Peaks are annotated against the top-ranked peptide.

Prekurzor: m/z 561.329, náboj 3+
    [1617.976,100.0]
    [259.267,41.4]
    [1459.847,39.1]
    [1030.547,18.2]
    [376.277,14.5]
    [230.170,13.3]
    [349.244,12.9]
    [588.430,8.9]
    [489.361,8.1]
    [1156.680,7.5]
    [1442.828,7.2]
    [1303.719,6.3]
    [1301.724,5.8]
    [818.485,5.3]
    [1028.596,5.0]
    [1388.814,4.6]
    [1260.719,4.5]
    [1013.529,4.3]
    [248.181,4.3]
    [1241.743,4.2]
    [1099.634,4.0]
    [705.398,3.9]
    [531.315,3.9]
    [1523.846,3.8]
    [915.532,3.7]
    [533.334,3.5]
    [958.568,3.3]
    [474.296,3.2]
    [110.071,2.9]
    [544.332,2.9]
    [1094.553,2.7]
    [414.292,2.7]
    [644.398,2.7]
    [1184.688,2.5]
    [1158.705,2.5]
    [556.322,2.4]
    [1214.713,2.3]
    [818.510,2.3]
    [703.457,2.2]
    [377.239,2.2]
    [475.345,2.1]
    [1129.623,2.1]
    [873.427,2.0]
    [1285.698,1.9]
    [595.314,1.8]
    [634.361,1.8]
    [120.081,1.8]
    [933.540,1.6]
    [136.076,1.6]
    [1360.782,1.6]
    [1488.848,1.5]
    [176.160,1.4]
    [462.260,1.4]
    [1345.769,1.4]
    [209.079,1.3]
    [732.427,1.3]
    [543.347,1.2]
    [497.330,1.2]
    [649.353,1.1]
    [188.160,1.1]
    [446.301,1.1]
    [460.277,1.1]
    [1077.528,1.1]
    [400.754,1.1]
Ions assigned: 376.277 y1; 230.170 intact tag; 349.244 a1; 588.430 y3; 489.361 y2; 818.485 y5; 1241.743 y9-CH4SO; 531.315 b3-CH4SO; 915.532 b6-CH4SO; 1094.553 b7; 644.398 b4-CH4SO; 1158.705 y8; 703.457 y4; 377.239 b1; 1129.623 b8-CH4SO; 595.314 b3; 120.081 imm. F; 460.277 b2-CH4SO; 1077.528 b7-NH3
Possible identities: {"(+229.16)-FM(+15.99)ALRDDVLK(+229.16)": 0.99}
Modified residues: a TMT 6/10/11-plex tag on the N-terminus, oxidation on M2 and a TMT 6/10/11-plex tag on K10 | Elemental formula: C70[13C]8H130N16[15N]2O20S | Taxon: Bacillus subtilis | Neutral mass: 1680.965 Da | Order not fixed by the main ion series: L4-R5

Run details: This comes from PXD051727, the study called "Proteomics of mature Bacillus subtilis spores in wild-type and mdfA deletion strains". Species of origin: Bacillus subtilis PY79. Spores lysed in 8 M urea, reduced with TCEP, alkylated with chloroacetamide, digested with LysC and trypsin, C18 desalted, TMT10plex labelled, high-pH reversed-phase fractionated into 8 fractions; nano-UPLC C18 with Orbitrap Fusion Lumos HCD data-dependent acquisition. The protein sample was treated with trypsin for digestion.